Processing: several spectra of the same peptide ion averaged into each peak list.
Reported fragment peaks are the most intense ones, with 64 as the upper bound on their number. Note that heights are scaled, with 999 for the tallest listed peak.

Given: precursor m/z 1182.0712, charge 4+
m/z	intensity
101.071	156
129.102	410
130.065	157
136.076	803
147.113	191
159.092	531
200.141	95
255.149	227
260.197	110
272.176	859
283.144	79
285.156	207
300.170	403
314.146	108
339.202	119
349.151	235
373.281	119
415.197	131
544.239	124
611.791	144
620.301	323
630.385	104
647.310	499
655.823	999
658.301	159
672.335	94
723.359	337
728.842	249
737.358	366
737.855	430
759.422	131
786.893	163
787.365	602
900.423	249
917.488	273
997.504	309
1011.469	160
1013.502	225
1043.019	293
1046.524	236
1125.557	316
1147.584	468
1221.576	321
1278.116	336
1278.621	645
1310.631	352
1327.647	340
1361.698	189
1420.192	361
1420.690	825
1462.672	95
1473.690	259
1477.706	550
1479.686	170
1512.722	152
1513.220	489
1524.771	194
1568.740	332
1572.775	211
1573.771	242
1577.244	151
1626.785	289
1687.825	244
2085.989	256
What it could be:
1) WLDEKDPLQNAYVQAN[+0.9840]GQVINQDPYHYYTITESAEQELIK	0.98
Formula: C212H314N52O71
From protein: Bifunctional glutathionylspermidine synthetase/amidase (gss, P0AES0)
What each peak is: 147.113: y1, 260.197: y2, 373.281: y3, 630.385: y5, 759.422: y6, 917.488: y8, 1046.524: y9, 1147.584: y10, 1361.698: y12, 1524.771: y13, 1687.825: y14, 1043.019: y17(2+), 1221.576: y20(2+), 1278.116: y21(2+), 1327.647: y22(2+), 1420.192: y24(2+), 1477.706: y25(2+), 1513.220: y26(2+), 1577.244: y27(2+), 1626.785: y28(2+), 300.170: b2, 415.197: b3, 544.239: b4, 672.335: b5, 787.365: b6, 997.504: b8, 1125.557: b9, 620.301: b10(2+), 1310.631: b11, 655.823: b11(2+), 1473.690: b12, 737.358: b12(2+), 1572.775: b13, 786.893: b13(2+), 1013.502: b26(3+), 129.102: y1-H2O, 1568.740: y27-NH3(2+), 611.791: b10-NH3(2+), 647.310: b11-NH3(2+), 728.842: b12-NH3(2+), 272.176: a2, 285.156: internal-GQV, 314.146: internal-QNA, 339.202: internal-PLQ, 349.151: internal-NAY, 101.071: immonium Q, 136.076: immonium Y, 159.092: immonium W, 737.855: b12(2+) M+1, 1278.621: y21(2+) M+1, 1420.690: y24(2+) M+1, 1573.771: b13 M+1

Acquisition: The analysed material came from Escherichia coli. Method used for fragmentation: HCD.